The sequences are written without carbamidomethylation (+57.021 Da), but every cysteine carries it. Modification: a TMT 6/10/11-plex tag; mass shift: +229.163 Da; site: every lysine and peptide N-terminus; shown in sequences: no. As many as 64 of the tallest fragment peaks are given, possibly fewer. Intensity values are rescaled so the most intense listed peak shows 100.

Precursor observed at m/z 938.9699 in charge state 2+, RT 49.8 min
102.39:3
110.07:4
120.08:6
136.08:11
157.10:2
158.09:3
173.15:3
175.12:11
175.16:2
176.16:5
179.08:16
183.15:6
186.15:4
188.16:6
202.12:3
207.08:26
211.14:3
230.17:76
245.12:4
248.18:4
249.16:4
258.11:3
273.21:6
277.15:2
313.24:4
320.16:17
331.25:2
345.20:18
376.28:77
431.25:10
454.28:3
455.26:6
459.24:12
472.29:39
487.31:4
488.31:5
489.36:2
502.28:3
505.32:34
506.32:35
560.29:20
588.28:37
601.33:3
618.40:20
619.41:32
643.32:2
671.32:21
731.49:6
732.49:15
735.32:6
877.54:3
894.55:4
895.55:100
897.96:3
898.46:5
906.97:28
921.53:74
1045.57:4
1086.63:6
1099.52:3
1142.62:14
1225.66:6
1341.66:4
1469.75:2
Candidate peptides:
#1 DNEM[Oxidation]PPSFIEPLSR (confidence 0.99)
Modifications: oxidation on M4
Elemental formula: C79[13C]4H130N19[15N]O27S
Error: +0.7 ppm
Backbone bonds with an ion: 9 of 13
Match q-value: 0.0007
Precursor neutral mass: 1875.925 Da
Peak identities:
- imm(F), 120.08
- y(1)-NH3, 158.09
- y(1), 175.12
- cleaved tag, 230.17
- y(2)-NH3, 245.12
- b(1), 345.20
- y(7)++, 431.25
- y(4)-H2O, 454.28
- y(4)-NH3, 455.26
- b(2), 459.24
- y(4), 472.29
- a(3), 560.29
- b(3), 588.28
- y(5), 601.33
- b(4)-CH4SO, 671.32
- b(4), 735.32
- parent-CH4SO++, 906.97
- y(9), 1045.57
- b(8)-CH4SO, 1099.52
- y(10), 1142.62
- y(11)-CH4SO, 1225.66
- b(10)-CH4SO, 1341.66

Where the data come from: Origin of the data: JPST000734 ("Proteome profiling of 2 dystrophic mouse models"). The sample under study is from Mus musculus. Sample conditions: strain: C57BL/6 background; material: tibialis anterior muscle; health: mixed: healthy and Duchenne muscular dystrophy models; time: 16 weeks of age; multiplexed genotypes: wild type, mdx, mdx52 (3 mice each); fraction: IEF fraction 20. The protease here was trypsin. Spectra from Q Exactive, fragmentation method HCD.